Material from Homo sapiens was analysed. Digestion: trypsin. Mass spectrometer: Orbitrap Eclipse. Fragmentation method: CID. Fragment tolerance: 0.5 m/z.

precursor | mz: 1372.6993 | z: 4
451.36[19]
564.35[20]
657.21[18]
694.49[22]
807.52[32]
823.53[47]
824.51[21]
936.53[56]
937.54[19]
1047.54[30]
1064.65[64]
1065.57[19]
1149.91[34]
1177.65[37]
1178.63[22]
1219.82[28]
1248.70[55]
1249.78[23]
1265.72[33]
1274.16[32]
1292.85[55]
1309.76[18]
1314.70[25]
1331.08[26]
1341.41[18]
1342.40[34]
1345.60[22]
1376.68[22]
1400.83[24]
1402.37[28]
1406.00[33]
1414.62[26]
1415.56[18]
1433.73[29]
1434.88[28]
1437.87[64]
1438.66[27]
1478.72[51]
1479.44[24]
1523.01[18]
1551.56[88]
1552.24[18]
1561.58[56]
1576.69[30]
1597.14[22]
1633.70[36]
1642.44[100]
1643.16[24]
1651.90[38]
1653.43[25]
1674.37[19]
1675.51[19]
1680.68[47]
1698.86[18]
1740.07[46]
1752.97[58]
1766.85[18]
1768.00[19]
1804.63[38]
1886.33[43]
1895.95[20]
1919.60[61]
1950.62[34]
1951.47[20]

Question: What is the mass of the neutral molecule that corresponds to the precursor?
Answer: Taking the proton mass 1.00728 off the m/z and then multiplying by 4 gives 5486.768 Da.

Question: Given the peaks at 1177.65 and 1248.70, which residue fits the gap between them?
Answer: It works out to 71.05, which fits alanine (A) (residue mass 71.04).

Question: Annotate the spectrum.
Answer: 1437.87 is b9, 1064.65 is y6, 936.53 is y5, 1248.70 is y8, 823.53 is b4, 1740.07 is b23^2+, 1886.33 is b25^2+, 1651.90 is b11, 1804.63 is b24^2+, 1177.65 is y7, 1950.62 is b26^2+, 807.52 is y4, 1047.54 is y6-NH3, 1249.78 is y8 M+1, 1178.63 is y7 M+1, 694.49 is b3, 824.51 is b4 M+1, 564.35 is y2 or b2-NH3, 1768.00 is b12 M+1, 937.54 is y5 M+1, 1065.57 is y6 M+1, 451.36 is y1, 1766.85 is b12

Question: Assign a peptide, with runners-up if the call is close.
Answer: {"(tmtpro)-EFLEPDSWETLDQQQFFTEEELK(tmtpro)EYENIIALQENELK(tmtpro)": 0.99}